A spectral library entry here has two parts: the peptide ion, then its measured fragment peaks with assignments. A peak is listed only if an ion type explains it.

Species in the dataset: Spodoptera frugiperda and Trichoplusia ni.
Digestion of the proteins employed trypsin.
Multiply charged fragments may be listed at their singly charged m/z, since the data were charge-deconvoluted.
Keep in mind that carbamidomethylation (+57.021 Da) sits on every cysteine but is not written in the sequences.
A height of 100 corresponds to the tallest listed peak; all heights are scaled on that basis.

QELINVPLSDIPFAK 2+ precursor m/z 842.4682
(129.102,3) "y1-H2O"
(147.113,2) "y1"
(200.139,2) "y2-H2O"
(211.145,4) "internal-PL"
(218.151,3) "y2"
(228.135,5) "internal-IN"
(230.114,11) "a2"
(240.099,4) "b2-H2O"
(241.083,5) "b2-NH3"
(258.108,27) "b2"
(316.168,8) "internal-PFA"
(326.172,3) "internal-DIP"
(341.221,4) "internal-LIN"
(353.182,11) "b3-H2O"
(354.168,4) "b3-NH3"
(371.192,30) "b3"
(413.204,17) "internal-PLSD"
(462.271,88) "y4"
(467.256,4) "b4-NH3"
(484.276,3) "b4"
(575.357,9) "y5"
(580.312,9) "b5-H2O"
(581.302,4) "b5-NH3"
(598.311,3) "b5"
(679.378,5) "b6-H2O"
(680.368,4) "b6-NH3"
(777.418,6) "y7"
(987.553,100) "y9"
(1086.627,5) "y10"
(1091.566,3) "b10-H2O"
(1200.667,25) "y11"
(1313.768,5) "y12"
Confidence in the match: 0.99

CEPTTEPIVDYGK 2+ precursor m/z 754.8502
(133.043,9) "a1"
(147.113,8) "y1"
(171.113,8) "internal-PT-CO"
(199.108,10) "internal-PT"
(204.135,13) "y2"
(262.087,70) "a2"
(290.081,40) "b2"
(367.199,8) "y3"
(396.215,8) "y7^2+"
(429.197,23) "internal-EPTT"
(482.226,26) "y4"
(581.296,14) "y5"
(610.311,12) "y11^2+"
(791.430,100) "y7"
(920.485,10) "y8"
(1021.520,27) "y9"
(1122.566,14) "y10"
(1219.616,92) "y11"
Confidence in the match: 0.99